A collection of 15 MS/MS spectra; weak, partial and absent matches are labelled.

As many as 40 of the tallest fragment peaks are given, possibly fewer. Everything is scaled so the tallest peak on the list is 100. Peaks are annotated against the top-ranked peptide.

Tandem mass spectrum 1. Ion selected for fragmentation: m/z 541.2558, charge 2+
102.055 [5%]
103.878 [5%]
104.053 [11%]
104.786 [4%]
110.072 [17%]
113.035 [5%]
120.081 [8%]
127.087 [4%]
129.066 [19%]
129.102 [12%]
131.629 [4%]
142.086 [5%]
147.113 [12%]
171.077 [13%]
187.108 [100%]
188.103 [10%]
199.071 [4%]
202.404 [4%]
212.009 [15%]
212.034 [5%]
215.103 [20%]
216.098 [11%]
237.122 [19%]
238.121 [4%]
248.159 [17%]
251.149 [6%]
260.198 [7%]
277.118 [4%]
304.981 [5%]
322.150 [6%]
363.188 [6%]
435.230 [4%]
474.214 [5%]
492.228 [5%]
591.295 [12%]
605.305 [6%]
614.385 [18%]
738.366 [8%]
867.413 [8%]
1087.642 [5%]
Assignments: no ion series assigned
ID: none found

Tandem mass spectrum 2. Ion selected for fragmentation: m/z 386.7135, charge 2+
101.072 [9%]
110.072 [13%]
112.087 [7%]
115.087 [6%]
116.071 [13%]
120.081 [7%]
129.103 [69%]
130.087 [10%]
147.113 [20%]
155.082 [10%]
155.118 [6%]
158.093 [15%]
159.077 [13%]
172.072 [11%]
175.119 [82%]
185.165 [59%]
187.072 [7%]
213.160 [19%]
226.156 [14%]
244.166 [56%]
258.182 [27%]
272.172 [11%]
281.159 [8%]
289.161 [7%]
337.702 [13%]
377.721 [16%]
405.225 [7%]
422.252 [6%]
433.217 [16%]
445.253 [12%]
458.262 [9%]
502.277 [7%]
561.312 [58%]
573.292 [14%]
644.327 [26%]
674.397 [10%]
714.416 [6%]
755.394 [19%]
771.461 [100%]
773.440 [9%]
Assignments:
y1 +K 147.113
y2 +P 244.166
y4 +AE[Methyl] 458.262
y5 +D 573.292
y6 +A 644.327
y1-18 129.103
y1-17 130.087
y2-18 226.156
ID: KADAE[Methyl]PK
Certainty: 0.85
Lower-ranked matches: none
Modified residues: methylation on E5
Chemical formula: C33H57N9O12
Matched intensity: 26%
Species: Bacillus subtilis

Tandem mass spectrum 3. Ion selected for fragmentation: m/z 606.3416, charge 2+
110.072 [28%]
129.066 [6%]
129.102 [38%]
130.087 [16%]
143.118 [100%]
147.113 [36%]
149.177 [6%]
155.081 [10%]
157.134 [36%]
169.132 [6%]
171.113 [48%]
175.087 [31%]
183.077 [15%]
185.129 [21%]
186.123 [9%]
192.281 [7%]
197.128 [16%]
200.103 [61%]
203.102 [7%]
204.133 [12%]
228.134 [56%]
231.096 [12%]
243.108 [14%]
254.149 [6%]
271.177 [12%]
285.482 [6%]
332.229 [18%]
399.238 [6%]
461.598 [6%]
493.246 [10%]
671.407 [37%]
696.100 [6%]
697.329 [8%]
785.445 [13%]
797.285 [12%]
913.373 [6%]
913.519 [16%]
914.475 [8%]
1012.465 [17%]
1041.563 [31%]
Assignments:
y1 +K 147.113
y3 +GK 332.229
y6 +PE[Methyl]V 671.407
y7 +N 785.445
y11 1041.563
b2 +GL 171.113
b3 +G 228.134
y1-18 129.102
y1-17 130.087
a2 143.118
internal-GA 129.066
internal-GK 186.123
internal-AGA 200.103
internal-GAN 243.108
ID: GLGAGANPE[Methyl]VGKK
Certainty: 0.85
Lower-ranked matches: none
Modified residues: methylation on E9
Chemical formula: C52H90N16O17
Matched intensity: 60%
Species: Bacillus subtilis

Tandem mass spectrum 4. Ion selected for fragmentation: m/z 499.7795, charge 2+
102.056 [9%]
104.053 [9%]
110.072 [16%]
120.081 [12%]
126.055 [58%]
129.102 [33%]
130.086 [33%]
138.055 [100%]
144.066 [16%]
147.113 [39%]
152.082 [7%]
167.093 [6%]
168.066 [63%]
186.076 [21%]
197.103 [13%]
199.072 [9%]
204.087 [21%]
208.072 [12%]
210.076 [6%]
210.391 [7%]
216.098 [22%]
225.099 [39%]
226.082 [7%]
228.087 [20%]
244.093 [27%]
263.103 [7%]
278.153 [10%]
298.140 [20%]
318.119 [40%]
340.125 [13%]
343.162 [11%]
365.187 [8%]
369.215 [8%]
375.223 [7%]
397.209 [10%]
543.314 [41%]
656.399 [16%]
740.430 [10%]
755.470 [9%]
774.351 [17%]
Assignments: no ion series assigned
ID: unknown

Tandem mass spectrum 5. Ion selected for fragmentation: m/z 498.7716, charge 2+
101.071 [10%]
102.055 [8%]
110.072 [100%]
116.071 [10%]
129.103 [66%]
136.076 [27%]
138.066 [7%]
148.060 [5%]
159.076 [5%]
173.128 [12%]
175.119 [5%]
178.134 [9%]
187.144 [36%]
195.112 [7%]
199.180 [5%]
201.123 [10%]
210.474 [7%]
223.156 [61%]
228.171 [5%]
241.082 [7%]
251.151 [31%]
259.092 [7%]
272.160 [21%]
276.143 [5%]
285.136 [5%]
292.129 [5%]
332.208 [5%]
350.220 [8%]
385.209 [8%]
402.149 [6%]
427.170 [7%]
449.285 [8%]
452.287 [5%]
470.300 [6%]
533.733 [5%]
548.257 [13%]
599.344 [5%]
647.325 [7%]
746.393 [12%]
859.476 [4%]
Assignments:
y1 +E 148.060
y4 +KE[Methyl]E 548.257
y5 +V 647.325
y6 +V 746.393
y7 +I 859.476
b2 +HI 251.151
b3 +V 350.220
b4 +V 449.285
y2-18 259.092
y3-18 402.149
b3-18 332.208
a2 223.156
internal-VK 228.171
internal-KE[Methyl] 272.160
internal-VVKE[Methyl] 470.300
imm(E) 102.055
imm(H) 110.072
ID: HIVVKE[Methyl]EE
Certainty: 0.85
Lower-ranked matches: HIVVKEE[Methyl]E (prob. 0.05)
Too few site-determining ions to place the modification firmly.
Modified residues: methylation on E6
Chemical formula: C44H73N11O15
Matched intensity: 53%
Species: Bacillus subtilis

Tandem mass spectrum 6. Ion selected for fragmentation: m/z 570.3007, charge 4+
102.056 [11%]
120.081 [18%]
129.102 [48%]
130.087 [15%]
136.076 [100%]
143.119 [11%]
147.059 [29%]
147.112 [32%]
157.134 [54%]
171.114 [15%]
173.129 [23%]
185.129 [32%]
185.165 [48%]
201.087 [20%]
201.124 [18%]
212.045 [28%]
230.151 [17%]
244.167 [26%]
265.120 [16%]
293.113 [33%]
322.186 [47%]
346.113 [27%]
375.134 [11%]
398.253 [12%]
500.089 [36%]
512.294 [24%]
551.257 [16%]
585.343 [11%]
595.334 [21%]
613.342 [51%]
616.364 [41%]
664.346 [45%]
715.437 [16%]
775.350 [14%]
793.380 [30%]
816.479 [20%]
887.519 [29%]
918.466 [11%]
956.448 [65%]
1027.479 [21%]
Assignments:
y1 +K 147.112
y2 +P 244.167
y5 +E[+14.0157]TK 616.364
y6 +V 715.437
y7 +T 816.479
y8 +A 887.519
b8 918.466
y1-18 129.102
y1-17 130.087
b5-18 613.342
a2 185.165
internal-EAC[+71.0371] 375.134
imm(E) 102.056
imm(F) 120.081
ID: VLDRFSEAC[+71.0371]AEVATVE[+14.0157]TKPK
Certainty: 0.35
Lower-ranked matches: none

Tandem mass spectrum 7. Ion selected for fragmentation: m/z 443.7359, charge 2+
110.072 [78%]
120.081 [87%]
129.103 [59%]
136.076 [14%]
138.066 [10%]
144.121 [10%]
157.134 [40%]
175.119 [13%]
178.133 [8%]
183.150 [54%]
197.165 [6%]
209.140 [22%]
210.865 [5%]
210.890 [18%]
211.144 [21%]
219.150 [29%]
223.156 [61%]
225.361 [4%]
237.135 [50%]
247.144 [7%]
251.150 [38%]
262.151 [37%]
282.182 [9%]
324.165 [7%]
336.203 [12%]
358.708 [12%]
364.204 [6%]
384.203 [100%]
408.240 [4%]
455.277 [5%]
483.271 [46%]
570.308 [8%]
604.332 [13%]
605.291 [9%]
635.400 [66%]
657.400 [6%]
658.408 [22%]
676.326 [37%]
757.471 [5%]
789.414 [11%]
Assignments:
y1 +R 175.119
y2 +S 262.151
y5 +VED 605.291
y6 +A 676.326
y7 +L 789.414
b2 +PL 211.144
b3 +A 282.182
a2 183.150
ID: PLAVEDSR
Certainty: 0.99
Lower-ranked matches: none
Modified residues: none
Chemical formula: C37H63N11O14
Matched intensity: 18%
Species: Bacillus subtilis
Termini: one end was not made by the enzyme

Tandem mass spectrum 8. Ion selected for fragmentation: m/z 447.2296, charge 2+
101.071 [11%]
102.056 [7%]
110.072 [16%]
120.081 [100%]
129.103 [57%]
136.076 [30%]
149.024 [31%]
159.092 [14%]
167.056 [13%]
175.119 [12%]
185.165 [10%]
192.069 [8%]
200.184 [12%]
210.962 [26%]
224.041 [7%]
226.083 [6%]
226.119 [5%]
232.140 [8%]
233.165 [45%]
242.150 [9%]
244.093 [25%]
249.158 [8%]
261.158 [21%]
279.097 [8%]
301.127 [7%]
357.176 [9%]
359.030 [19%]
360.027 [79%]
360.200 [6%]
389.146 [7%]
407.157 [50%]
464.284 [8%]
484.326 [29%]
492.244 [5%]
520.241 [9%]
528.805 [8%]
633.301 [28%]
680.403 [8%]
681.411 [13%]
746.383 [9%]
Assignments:
y6 746.383
b2 +FL 261.158
b5 +ADW 633.301
y1-18 129.103
a2 233.165
imm(F) 120.081
imm(W) 159.092
ID: FLADWNK
Certainty: 0.45
Lower-ranked matches: none

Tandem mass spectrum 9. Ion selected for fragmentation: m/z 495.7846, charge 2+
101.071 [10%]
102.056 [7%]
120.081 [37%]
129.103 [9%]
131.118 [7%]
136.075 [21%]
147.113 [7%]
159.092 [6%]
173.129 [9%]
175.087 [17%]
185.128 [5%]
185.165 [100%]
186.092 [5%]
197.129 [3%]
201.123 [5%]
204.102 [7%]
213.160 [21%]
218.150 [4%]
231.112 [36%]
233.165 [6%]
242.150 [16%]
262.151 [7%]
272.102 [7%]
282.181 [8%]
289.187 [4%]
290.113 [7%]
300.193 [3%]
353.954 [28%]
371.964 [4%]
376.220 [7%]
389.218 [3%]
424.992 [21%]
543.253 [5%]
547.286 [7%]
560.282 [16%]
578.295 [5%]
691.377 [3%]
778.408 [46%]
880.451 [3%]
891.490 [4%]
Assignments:
y1 +K 147.113
y2 +A 218.150
y3 +A 289.187
y4 +S 376.220
y5 +W[Oxidation] 578.295
y6 +I 691.377
y7 +S 778.408
y8 +I 891.490
b2 +VI 213.160
b3 +S 300.193
y1-18 129.103
y2-17 201.123
y5-18 560.282
b3-18 282.181
a2 185.165
internal-W[Oxidation]S-18 272.102
internal-W[Oxidation]S 290.113
imm(W) 159.092
ID: VISIW[Oxidation]SAAK
Certainty: 0.90
Lower-ranked matches: none
Modified residues: oxidation on W5
Chemical formula: C46H75N11O13
Matched intensity: 50%
Species: Bacillus subtilis

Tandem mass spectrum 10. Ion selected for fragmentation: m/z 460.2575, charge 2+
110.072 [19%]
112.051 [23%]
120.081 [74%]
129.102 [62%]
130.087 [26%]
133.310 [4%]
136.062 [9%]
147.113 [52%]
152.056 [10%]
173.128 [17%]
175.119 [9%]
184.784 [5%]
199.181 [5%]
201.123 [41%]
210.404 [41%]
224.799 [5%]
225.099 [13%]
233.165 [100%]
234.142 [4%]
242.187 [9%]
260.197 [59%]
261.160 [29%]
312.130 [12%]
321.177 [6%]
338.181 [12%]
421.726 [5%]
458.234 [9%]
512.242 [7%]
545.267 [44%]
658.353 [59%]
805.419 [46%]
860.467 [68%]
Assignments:
y1 +K 147.113
y2 +S 234.142
y3 +S 321.177
y4 +H 458.234
y5 +S 545.267
y6 +I 658.353
y7 +F 805.419
b2 +IF 261.160
y1-18 129.102
y1-17 130.087
a2 233.165
internal-IS-28 173.128
internal-IS 201.123
internal-SH 225.099
internal-SHS 312.130
internal-ISH 338.181
imm(H) 110.072
imm(F) 120.081
ID: IFISHSSK picked at isotope +1
Certainty: 0.99
Lower-ranked matches: none
Modified residues: none
Chemical formula: C42H67N11O12
Matched intensity: 71%
Species: Bacillus subtilis

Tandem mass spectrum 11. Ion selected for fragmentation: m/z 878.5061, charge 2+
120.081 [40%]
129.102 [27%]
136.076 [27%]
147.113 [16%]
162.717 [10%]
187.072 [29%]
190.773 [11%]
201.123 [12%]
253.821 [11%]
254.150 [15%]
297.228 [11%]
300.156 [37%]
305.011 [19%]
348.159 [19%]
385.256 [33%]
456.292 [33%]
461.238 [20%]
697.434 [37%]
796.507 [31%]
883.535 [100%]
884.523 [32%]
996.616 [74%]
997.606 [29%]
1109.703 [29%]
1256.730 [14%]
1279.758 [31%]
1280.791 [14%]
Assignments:
y3 +PVR[Methyl] 385.256
y4 +A 456.292
y6 +LQ 697.434
y7 +V 796.507
y8 +S 883.535
y9 +L 996.616
y10 +L 1109.703
y11 +M[Oxidation] 1256.730
b2 +EG 187.072
b3 +L 300.156
internal-LS 201.123
internal-LSM[Oxidation] 348.159
ID: EGLLSM[Oxidation]LLSVLQAPVR[Methyl]
Certainty: 0.85
Lower-ranked matches: none
Modified residues: oxidation on M6 and methylation on R16
Chemical formula: C78H138N20O23S
Matched intensity: 59%
Species: Bacillus subtilis

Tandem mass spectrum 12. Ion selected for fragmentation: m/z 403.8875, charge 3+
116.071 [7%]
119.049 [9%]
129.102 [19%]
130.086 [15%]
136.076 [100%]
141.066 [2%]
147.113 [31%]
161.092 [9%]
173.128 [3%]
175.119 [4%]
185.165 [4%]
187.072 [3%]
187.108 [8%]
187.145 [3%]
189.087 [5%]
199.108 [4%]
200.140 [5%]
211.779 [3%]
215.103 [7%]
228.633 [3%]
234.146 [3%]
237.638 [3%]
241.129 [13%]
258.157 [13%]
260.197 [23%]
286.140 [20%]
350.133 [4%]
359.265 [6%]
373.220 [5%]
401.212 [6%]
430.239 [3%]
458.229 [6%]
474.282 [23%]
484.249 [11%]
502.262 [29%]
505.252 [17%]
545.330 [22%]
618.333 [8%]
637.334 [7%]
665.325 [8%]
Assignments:
y1 +K 147.113
y2 +I 260.197
y3 +V 359.265
y5 +AD 545.330
b2 +TR 258.157
b3 +E[Methyl] 401.212
b4 +T 502.262
b5 +Y 665.325
y1-18 129.102
y1-17 130.086
b2-17 241.129
b4-18 484.249
a3 373.220
a5 637.334
internal-AD 187.072
internal-DV-28 187.108
internal-DV 215.103
internal-ADV 286.140
internal-YAD 350.133
imm(Y) 136.076
ID: TRE[Methyl]TYADVIK
Certainty: 0.85
Lower-ranked matches: none
Modified residues: methylation on E3
Chemical formula: C53H88N14O18
Matched intensity: 74%
Species: Bacillus subtilis

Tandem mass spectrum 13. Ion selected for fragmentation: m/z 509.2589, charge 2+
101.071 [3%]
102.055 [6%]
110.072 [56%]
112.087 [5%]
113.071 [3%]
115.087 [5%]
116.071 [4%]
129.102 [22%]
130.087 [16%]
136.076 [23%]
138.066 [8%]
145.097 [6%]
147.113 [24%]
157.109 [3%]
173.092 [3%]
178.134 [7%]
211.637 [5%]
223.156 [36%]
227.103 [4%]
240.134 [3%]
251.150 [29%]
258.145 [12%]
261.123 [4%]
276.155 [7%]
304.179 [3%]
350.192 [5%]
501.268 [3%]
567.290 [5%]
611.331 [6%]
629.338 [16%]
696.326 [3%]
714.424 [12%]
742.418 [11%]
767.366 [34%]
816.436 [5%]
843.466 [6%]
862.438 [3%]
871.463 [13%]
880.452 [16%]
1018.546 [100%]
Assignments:
y4 567.290
y5 +E 696.326
y6 +A 767.366
y7 +L 880.452
b2 +HL 251.150
y7-18 862.438
b3-18 304.179
a2 223.156
imm(E) 102.055
imm(H) 110.072
imm(Y) 136.076
ID: HLAETYNR[Methyl]
Certainty: 0.50
Lower-ranked matches: HLAE[Methyl]TYNR (prob. 0.30)
Too few site-determining ions to place the modification firmly.
Species: Bacillus subtilis

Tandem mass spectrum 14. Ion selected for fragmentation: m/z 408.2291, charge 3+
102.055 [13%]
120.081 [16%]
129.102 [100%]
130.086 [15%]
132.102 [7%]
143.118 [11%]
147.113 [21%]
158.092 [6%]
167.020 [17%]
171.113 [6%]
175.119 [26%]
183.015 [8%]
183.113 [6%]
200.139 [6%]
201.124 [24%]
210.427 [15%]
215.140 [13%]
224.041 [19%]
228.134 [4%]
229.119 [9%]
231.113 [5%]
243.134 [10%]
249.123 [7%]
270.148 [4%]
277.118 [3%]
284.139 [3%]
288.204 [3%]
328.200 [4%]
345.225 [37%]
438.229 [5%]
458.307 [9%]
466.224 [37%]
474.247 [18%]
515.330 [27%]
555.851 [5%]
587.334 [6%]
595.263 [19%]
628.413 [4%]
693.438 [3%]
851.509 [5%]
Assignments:
y1 +R 175.119
y2 +L 288.204
y3 +G 345.225
y4 +L 458.307
y5 +G 515.330
y6 +L 628.413
b2 +AK 200.139
b4 +LE[Cation:Al] 466.224
b5 +E 595.263
y1-17 158.092
y3-17 328.200
b2-17 183.113
a4 438.229
internal-GLG 228.134
imm(E) 102.055
ID: AKLEELGLGLR with an aluminium ion in place of three protons (+23.958 Da) (unlocalised)
Certainty: 0.90
Lower-ranked matches: none
Species: Bacillus subtilis

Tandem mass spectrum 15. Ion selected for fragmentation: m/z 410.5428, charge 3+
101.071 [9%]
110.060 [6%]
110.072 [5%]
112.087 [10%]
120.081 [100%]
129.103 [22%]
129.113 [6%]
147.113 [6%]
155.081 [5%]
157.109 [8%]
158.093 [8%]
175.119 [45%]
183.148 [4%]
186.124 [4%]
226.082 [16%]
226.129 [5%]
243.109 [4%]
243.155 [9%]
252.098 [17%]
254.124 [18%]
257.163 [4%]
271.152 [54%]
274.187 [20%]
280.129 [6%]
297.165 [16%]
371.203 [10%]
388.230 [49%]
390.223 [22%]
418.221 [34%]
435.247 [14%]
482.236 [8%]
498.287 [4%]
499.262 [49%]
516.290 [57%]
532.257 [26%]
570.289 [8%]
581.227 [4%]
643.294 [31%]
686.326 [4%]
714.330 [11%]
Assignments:
y1 +R 175.119
y2 +V 274.187
y3 +N 388.230
y4 +Q 516.290
b2 +RN 271.152
b3 +F 418.221
b4 +N 532.257
b5 +Q[Ammonia-loss] 643.294
b6 +A 714.330
y1-18 157.109
y1-17 158.093
y2-17 257.163
y3-17 371.203
y4-17 499.262
y5-17 570.289
b2-17 254.124
a1 129.113
a2 243.155
a3 390.223
internal-NQ[Ammonia-loss] 226.082
internal-QN 243.109
imm(Q) 101.071
imm(R-17) 112.087
imm(F) 120.081
ID: RNFNQ[Ammonia-loss]AQNVR
Certainty: 0.50
Lower-ranked matches: RNFN[Ammonia-loss]QAQNVR (prob. 0.10); RNFNQAQ[Ammonia-loss]NVR (prob. 0.10)
Too few site-determining ions to place the modification firmly.

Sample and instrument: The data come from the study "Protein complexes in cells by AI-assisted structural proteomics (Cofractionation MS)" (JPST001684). The sample derives from Bacillus subtilis subsp. subtilis str. 168. B. subtilis 168 cells crosslinked in cell with DSSO or untreated, lysed, native size-exclusion co-fractionation, trypsin digestion, C18 cleanup; label-free LC-MS/MS on Q Exactive HF with Ultimate 3000, 90 min gradient; MaxQuant peak lists. Proteolysis: trypsin.